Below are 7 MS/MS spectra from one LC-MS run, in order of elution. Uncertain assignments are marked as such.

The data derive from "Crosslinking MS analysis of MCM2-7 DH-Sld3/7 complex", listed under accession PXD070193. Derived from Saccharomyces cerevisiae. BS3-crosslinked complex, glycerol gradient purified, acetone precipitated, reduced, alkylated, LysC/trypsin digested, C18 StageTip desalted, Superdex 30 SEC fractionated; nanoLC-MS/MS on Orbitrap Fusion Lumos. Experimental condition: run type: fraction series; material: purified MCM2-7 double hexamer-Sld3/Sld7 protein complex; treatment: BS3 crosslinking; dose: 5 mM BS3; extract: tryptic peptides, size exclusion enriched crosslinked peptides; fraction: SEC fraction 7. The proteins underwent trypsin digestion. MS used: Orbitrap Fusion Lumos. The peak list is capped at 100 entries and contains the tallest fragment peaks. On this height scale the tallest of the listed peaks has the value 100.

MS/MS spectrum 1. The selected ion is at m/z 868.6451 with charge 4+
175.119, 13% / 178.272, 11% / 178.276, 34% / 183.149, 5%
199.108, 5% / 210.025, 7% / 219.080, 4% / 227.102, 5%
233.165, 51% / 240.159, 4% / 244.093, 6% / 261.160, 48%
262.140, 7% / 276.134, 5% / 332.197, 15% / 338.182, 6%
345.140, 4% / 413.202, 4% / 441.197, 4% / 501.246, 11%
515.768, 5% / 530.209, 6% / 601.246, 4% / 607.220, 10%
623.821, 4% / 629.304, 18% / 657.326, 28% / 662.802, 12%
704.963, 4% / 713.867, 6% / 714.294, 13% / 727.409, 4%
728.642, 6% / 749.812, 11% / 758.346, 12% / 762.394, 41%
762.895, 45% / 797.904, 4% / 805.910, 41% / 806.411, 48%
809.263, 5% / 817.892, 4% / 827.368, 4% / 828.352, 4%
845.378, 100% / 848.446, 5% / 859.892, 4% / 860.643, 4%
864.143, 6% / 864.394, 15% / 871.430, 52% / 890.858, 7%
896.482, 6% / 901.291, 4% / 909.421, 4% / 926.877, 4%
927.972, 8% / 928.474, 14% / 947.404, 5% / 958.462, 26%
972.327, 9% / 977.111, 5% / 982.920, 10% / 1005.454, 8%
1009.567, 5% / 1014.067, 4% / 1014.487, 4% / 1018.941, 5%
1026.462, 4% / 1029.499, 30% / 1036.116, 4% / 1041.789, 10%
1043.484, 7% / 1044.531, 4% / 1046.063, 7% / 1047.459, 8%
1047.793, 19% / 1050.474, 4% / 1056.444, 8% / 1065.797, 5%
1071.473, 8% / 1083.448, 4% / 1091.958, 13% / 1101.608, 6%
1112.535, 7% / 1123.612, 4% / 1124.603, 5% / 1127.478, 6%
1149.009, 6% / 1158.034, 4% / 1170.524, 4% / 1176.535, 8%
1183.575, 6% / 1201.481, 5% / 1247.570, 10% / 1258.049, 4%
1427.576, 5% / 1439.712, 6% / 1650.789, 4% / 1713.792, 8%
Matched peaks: y7 (896.482) | y8 (1009.567) | y9 (1124.603) | y12 (1439.712) | y26^3+ (1005.454) | b2 (244.093) | b3 (345.140) | b4-17 (441.197) | precursor-18^4+ (864.143) | precursor-17^4+ (864.394)
Interpretation: QDTLSSDATRNENEDENLDAEN(deam)IEQHLLEK (outside chance) or QDTLSSDATRNENEDEN(deam)LDAENIEQHLLEK (outside chance) or QDTLSSDATRNEN(deam)EDENLDAENIEQHLLEK (outside chance) or QDTLSSDATRN(deam)ENEDENLDAENIEQHLLEK (outside chance)
Same sequence; the site is what is uncertain.
Precursor neutral mass: 3470.551 Da

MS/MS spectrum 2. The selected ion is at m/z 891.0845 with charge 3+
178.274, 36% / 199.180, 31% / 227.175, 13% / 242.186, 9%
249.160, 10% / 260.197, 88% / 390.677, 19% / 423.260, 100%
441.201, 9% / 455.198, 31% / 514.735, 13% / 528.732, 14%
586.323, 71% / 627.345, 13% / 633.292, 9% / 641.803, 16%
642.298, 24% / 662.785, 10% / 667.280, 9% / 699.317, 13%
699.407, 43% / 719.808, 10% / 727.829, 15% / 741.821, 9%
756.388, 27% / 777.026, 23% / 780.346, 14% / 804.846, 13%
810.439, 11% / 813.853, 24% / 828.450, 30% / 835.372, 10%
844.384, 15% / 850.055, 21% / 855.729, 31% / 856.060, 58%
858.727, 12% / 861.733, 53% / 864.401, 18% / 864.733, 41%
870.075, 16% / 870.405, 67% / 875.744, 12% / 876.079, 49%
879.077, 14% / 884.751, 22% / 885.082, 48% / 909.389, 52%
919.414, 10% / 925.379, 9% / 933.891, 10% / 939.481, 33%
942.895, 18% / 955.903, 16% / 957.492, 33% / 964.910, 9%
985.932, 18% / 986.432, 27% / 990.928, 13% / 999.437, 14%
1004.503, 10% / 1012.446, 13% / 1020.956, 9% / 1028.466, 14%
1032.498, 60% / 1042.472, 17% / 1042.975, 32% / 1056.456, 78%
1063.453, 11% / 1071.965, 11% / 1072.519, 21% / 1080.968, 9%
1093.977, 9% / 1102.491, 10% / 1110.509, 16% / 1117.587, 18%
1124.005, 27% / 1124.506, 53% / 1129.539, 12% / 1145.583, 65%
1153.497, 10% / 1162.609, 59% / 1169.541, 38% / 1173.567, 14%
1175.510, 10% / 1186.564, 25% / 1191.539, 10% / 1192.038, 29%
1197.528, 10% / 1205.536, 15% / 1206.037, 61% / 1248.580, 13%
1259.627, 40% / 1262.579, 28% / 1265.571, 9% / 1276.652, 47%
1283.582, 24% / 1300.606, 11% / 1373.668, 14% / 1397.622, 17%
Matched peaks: y2 (260.197) | y3 (423.260) | y4 (586.323) | y5 (699.407) | y6 (828.450) | y7 (957.492) | y8 (1072.519) | y9 (1173.567) | b2 (227.175) | b5 (627.345) | b6 (780.346) | b6^2+ (390.677) | b7 (909.389) | b7^2+ (455.198) | b8 (1056.456) | b8^2+ (528.732) | b9 (1169.541) | b10 (1283.582) | b10^2+ (642.298) | b11 (1397.622) | b11^2+ (699.317) | y2-18 (242.186) | y6-18 (810.439) | y7-18 (939.481) | b10-18 (1265.571) | b10-18^2+ (633.292) | b19-18^2+ (1197.528) | a2 (199.180) | a8 (1028.466) | precursor-18^3+ (885.082)
Interpretation: ILDEREEFINNTTDEELYYIK + an aluminium ion in place of three protons (+23.958 Da) (site open) (probable)
Taxon: Saccharomyces cerevisiae; Precursor neutral mass: 2670.232 Da

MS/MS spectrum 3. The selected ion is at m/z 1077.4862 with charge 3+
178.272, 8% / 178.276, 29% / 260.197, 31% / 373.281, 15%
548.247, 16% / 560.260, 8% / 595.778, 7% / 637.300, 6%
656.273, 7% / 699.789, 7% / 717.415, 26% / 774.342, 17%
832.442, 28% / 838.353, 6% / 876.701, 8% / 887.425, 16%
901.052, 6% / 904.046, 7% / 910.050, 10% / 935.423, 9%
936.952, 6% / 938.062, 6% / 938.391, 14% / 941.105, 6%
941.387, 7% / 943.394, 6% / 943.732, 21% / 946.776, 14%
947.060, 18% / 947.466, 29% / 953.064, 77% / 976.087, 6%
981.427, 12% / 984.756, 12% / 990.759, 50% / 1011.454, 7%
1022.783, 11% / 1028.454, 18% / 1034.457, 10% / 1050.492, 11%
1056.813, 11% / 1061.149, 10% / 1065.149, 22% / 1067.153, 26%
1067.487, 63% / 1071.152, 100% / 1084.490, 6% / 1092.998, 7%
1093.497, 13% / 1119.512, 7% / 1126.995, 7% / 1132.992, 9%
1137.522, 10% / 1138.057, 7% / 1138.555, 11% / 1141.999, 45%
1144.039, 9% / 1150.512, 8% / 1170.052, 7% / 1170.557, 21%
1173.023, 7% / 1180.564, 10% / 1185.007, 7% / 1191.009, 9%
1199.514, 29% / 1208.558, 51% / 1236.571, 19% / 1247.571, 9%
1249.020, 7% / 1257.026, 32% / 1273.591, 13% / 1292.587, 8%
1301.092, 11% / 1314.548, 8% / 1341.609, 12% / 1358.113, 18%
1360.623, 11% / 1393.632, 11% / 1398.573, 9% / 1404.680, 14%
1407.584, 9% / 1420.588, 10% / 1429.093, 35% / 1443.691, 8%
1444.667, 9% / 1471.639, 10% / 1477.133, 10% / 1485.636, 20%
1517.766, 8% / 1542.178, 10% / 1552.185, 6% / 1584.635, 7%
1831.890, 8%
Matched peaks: y2 (260.197) | y3 (373.281) | y6 (717.415) | y7 (832.442) | y8 (947.466) | y11 (1273.591) | y11^2+ (637.300) | y12 (1360.623) | b16^2+ (935.423) | b19^2+ (1084.490) | b20^2+ (1141.999) | b21^2+ (1199.514) | b22^2+ (1257.026) | b25^2+ (1429.093) | b26^2+ (1485.636) | b27^2+ (1542.178) | y21-98^2+ (1144.039) | b20-18^2+ (1132.992) | b21-17^2+ (1191.009) | b25-17^2+ (1420.588) | b26-17^2+ (1477.133) | precursor-18^3+ (1071.152)
Interpretation: SFDRPEIYS(ph)APVLQGESPNDDDNTEIIK picked at isotope +1 (outside chance) or SFDRPEIY(ph)SAPVLQGESPNDDDNTEIIK picked at isotope +1 (outside chance) or S(ph)FDRPEIYSAPVLQGESPNDDDNTEIIK picked at isotope +1 (outside chance)
Same sequence; the site is what is uncertain.
Precursor neutral mass: 3229.437 Da (M+1 peak)

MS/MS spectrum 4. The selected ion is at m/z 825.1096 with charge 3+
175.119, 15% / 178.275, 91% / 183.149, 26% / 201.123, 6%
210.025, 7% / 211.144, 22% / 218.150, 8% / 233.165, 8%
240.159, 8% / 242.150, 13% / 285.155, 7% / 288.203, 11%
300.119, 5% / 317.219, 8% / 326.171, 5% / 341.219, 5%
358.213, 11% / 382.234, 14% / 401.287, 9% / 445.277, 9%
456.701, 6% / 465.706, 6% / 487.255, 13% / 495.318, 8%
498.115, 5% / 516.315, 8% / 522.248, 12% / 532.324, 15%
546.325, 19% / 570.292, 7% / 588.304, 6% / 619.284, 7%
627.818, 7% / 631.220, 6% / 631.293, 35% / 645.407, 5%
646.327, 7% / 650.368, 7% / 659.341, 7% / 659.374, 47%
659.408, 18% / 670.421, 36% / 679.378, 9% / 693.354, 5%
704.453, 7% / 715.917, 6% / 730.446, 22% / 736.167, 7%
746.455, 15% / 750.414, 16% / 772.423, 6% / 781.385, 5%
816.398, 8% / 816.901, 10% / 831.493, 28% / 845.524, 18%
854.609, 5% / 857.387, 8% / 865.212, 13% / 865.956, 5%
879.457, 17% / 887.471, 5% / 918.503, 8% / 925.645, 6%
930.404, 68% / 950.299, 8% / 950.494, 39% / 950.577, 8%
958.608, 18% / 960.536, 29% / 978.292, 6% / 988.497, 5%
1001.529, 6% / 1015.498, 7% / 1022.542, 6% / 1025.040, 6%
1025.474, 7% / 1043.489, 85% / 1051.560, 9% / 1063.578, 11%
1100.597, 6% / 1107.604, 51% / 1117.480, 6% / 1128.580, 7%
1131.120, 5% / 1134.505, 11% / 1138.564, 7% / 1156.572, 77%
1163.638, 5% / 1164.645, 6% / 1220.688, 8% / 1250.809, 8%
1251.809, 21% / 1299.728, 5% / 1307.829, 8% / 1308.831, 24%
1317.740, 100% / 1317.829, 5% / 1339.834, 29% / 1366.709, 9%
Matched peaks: y2 (218.150) | y3 (317.219) | y4 (445.277) | y5 (546.325) | y6 (659.408) | y7 (730.446) | y8 (831.493) | y9 (960.536) | y10 (1107.604) | y11 (1220.688) | y12 (1317.740) | y12^2+ (659.374) | y13^2+ (715.917) | b5 (631.293) | b8 (930.404) | b8^2+ (465.706) | b9 (1043.489) | b9^2+ (522.248) | b10 (1156.572) | b12 (1366.709) | b20^2+ (1128.580) | y2-17 (201.123) | y12-18 (1299.728) | y12-18^2+ (650.368) | b8-18^2+ (456.701) | b9-18 (1025.474) | b10-18 (1138.564) | a9 (1015.498) | internal IP-28 (183.149) | internal IP (211.144) | internal PSD (300.119) | internal PLF (358.213) | internal PLFE (487.255) | internal PLFET (588.304) | internal PLFETA (659.341)
Interpretation: K(cm)LSDEPSDIIPLFETAITQVAK (favoured)
Precursor neutral mass: 2472.307 Da

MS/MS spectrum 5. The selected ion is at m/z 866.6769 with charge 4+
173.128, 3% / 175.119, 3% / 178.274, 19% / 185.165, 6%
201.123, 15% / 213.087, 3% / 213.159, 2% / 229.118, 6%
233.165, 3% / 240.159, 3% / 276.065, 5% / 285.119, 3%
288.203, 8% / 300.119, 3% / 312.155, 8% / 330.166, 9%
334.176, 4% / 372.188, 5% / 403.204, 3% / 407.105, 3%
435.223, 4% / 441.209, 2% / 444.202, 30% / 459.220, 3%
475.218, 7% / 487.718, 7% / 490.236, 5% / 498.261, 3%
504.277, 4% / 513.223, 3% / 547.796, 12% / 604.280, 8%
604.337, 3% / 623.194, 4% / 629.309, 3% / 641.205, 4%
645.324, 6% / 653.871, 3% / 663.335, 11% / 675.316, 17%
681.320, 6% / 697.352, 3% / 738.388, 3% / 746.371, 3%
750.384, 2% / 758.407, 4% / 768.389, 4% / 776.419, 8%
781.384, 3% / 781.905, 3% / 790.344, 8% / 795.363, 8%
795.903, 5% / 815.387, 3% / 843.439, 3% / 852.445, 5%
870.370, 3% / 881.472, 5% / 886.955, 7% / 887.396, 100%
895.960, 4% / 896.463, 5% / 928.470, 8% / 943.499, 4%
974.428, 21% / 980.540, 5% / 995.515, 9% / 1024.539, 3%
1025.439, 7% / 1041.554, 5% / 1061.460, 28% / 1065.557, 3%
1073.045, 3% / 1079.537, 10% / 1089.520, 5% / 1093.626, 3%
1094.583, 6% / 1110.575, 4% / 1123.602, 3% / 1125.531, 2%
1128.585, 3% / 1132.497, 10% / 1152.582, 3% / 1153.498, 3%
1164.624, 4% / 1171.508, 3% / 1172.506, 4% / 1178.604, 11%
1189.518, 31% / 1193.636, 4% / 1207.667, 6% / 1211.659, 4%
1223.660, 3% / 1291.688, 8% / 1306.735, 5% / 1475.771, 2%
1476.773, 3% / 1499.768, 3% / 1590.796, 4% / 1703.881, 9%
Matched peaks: y1 (175.119) | y3 (403.204) | y4 (490.236) | y5 (604.280) | y6 (675.316) | y7 (790.344) | y8 (887.396) | y8^2+ (444.202) | y9 (974.428) | y9^2+ (487.718) | y10 (1061.460) | y11 (1132.497) | y12 (1189.518) | b2 (229.118) | b3 (330.166) | b5 (663.335) | b6 (776.419) | b9 (1123.602) | b12^2+ (746.371) | b13 (1590.796) | b13^2+ (795.903) | b14 (1703.881) | b14^2+ (852.445) | b15^2+ (895.960) | y8-17 (870.370) | y12-18 (1171.508) | b3-18 (312.155) | b4-18 (475.218) | b5-18 (645.324) | b6-18 (758.407) | b14-18^2+ (843.439) | b15-18^2+ (886.955) | b16-18^2+ (943.499) | b19-17^2+ (1073.045) | a2 (201.123) | internal VI-28 (185.165) | internal PD (213.087) | internal VI (213.159) | internal SPD (300.119) | internal YK(ac) (334.176) | internal IGSN (372.188) | internal TYK(ac) (435.223) | b15^2+ iso1 (896.463) | y12-18 iso1 (1172.506)
Interpretation: DLTYK(ac)ISFLAC(cam)HVISIGSNIGASSPDANSNNR (probable)
Elemental formula: C148H235N43O51S; Mass error: -1.5 ppm; Taxon: Saccharomyces cerevisiae; Precursor neutral mass: 3462.678 Da

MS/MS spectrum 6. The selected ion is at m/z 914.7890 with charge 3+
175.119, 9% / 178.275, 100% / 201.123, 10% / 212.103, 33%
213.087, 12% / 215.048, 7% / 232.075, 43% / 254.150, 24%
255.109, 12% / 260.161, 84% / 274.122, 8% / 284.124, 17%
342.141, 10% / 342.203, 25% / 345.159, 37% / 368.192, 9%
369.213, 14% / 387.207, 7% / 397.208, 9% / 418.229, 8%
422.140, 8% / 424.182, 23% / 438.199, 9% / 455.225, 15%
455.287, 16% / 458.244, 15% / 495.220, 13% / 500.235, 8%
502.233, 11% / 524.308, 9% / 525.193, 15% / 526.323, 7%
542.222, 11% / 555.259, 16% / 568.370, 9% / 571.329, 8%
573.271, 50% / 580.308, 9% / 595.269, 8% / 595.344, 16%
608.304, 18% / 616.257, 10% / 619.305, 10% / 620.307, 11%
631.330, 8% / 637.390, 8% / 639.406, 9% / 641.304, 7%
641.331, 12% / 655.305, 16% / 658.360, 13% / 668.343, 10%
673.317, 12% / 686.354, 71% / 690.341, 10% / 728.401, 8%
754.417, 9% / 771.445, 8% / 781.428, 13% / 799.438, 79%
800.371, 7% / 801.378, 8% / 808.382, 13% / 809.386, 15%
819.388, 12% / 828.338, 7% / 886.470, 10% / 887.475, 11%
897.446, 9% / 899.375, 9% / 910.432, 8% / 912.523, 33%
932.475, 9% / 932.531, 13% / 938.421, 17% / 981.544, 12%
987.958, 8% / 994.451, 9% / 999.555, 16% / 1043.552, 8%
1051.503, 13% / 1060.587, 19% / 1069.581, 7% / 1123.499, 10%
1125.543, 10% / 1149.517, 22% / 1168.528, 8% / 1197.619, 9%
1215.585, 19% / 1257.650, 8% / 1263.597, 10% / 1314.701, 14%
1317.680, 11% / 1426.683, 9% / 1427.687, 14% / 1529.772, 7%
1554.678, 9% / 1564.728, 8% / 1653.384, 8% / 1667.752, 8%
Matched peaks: y2 (260.161) | y4 (418.229) | y6 (619.305) | y7 (690.341) | y8 (819.388) | y9 (932.475) | y12 (1215.585) | y14 (1426.683) | b2 (232.075) | b3 (345.159) | b4 (458.244) | b5 (573.271) | b6 (686.354) | b7 (799.438) | b8 (912.523) | b9 (999.555) | y7-17 (673.317) | y8-18 (801.378) | b5-18 (555.259) | b6-18 (668.343) | b7-18 (781.428) | b9-18 (981.544) | b11-18 (1197.619) | a6 (658.360) | a7 (771.445) | internal PDA (284.124) | internal ILD (342.203) | internal C(cam)IL (387.207) | internal PDAI (397.208) | internal PNPD (424.182) | internal ILDI (455.287) | internal PNPDA (495.220) | internal C(cam)ILD (502.233) | internal PNPDAI (608.304) | y14 iso1 (1427.687)
Interpretation: AC(cam)ILDILLSSETPNPDAIEASNGTIQ (secure)
Elemental formula: C116H192N30O44S; Mass error: +0.8 ppm; Taxon: Saccharomyces cerevisiae; Precursor neutral mass: 2741.345 Da; Peptide ends: one end was not made by the enzyme

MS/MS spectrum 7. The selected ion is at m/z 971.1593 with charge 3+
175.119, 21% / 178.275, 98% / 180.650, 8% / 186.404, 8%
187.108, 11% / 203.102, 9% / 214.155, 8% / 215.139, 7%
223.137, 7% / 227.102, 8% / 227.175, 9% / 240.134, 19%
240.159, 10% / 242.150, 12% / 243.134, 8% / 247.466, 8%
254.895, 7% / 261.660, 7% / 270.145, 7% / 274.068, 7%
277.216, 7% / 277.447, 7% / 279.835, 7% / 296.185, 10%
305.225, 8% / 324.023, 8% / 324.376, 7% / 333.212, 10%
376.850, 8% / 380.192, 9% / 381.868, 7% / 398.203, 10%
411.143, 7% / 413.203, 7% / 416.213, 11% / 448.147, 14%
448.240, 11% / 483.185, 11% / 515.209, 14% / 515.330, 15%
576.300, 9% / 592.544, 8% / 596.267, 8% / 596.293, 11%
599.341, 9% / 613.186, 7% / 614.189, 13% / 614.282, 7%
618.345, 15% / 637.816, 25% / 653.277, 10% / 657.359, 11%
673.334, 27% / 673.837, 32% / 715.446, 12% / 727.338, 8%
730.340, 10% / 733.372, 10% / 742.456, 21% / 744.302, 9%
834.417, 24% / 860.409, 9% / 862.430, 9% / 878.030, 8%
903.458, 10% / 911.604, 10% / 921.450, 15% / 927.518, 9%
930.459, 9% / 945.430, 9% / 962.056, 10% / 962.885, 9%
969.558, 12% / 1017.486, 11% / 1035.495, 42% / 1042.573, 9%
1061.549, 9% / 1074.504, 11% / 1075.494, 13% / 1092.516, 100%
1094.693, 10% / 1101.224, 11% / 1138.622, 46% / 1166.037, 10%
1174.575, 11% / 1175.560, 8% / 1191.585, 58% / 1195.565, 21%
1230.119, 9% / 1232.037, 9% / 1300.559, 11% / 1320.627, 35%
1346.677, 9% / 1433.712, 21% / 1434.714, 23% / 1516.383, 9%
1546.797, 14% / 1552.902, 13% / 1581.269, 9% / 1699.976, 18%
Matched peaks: y3 (333.212) | y4 (448.240) | y5 (618.345) | y6 (733.372) | y7 (834.417) | y8 (921.450) | y9 (1035.495) | y10 (1092.516) | y11^2+ (596.293) | y12 (1320.627) | y13 (1433.712) | y14 (1546.797) | b5 (416.213) | b12 (1191.585) | y9-18 (1017.486) | y10-18 (1074.504) | y10-17 (1075.494) | b3-18 (240.134) | b5-18 (398.203) | b7-18 (614.282) | b9-18 (860.409) | y13 iso1 (1434.714)
Interpretation: GSISASEFVEALTALLEVGNSTDK(ac)DSVK picked at isotope +2 (secure)
Elemental formula: C125H205N31O48; Taxon: Saccharomyces cerevisiae; Precursor neutral mass: 2910.456 Da (M+2 peak)